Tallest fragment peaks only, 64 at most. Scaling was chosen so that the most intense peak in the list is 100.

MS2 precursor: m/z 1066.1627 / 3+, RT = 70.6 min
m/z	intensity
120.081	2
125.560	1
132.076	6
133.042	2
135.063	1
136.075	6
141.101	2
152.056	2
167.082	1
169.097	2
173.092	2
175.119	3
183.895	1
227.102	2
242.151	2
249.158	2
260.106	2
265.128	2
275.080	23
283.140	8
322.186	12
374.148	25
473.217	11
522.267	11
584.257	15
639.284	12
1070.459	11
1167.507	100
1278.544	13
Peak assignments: 120.081: immonium F | 133.042: immonium C(cam) | 136.075: immonium Y | 141.101: internal PA-CO | 169.097: internal PA | 173.092: internal AT | 175.119: y(1) | 242.151: internal IQ | 260.106: internal C[+57.0215]V | 275.080: b(2) | 322.186: y(2) | 374.148: b(3) | 473.217: b(4) | 522.267: y(4) | 584.257: y(10)^2 | 639.284: y(11)-H2O^2 | 1070.459: y(9) | 1167.507: y(10) | 1278.544: y(11)-NH3
Peptide candidates:
  NC[+57.0215]VVLSDIHIDIMDYIQPATC[+57.0215]TDAEFR (very likely)
Modified residues: carbamidomethylation on C2 and carbamidomethylation on C21
Molecular formula: C137H214N36O46S3
Share of listed intensity explained: 90%
Backbone bonds with an ion: 8 of 26
Protein match: Coatomer subunit beta (COPB1, P53618)
Position in protein: 815-841
Species: Homo sapiens
Neutral mass: 3195.466 Da
Residues whose order the peaks leave open: N1-C2, L5-Q17, A19-D23, A24-E25

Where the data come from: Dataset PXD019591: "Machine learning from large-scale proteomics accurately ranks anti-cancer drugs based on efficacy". Origin (species): Homo sapiens. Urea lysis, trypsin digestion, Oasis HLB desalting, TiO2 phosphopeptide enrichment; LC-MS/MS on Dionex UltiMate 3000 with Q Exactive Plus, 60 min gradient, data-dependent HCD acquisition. Recorded for this sample: material: cancer cell line. The digest was prepared with trypsin. For these measurements the instrument was Q Exactive Plus.